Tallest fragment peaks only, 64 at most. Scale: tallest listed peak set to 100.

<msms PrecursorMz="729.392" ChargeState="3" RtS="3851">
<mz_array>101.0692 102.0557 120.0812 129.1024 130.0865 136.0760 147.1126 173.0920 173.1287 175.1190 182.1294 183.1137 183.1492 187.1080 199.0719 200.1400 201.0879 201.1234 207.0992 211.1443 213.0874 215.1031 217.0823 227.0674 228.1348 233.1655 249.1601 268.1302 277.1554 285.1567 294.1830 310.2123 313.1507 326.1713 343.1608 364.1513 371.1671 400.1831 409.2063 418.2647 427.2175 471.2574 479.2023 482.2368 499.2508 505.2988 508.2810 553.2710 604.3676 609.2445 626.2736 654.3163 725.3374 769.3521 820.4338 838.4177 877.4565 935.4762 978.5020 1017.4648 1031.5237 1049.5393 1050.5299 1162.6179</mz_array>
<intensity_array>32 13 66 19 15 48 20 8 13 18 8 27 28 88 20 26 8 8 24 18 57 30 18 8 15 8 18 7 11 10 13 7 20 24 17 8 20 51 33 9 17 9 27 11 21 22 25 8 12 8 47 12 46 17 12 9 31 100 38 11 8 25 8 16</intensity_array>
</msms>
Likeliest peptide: DVQGVPDITVLATGSEVSTAVK
Est. probability: 0.99
PTMs: none; Formula: C94H160N24O35; Theoretical neutral mass: 2185.1478 Da; Explained intensity: 38%; Cleavages seen: 13 of 21; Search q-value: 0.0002; Precursor neutral mass: 2185.154 Da
Fragment assignments:
* 147.11 = y1+
* 418.26 = y4+
* 505.30 = y5+
* 604.37 = y6+
* 820.43 = y8+
* 877.46 = y9+
* 978.50 = y10+
* 1049.54 = y11+
* 1162.62 = y12+
* 215.10 = b2+
* 343.16 = b3+
* 400.18 = b4+
* 499.25 = b5+
* 129.10 = y1-H2O+
* 130.09 = y1-NH3+
* 201.12 = y4-NH3++
* 1031.52 = y11-H2O+
* 187.11 = a2+
* 471.26 = a5+
* 285.16 = int. VQG
* 326.17 = int. PDI
* 427.22 = int. PDIT
* 101.07 = imm Q
* 102.06 = imm E
Probably mixed in: YLTVDANFNMTFDTAGSYR, 3+, precursor 729.34. Ions: y1+ 175.12, b2+ 277.16, y4+ 482.24, y5+ 553.27, y6+ 654.32, y7+ 769.35, y9+ 1017.46

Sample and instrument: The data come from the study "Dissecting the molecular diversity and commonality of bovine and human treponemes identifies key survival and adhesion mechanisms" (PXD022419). The sample: organism: Treponema pedis; material: cell pellet. Cleavage enzyme: trypsin. Measured on Q Exactive.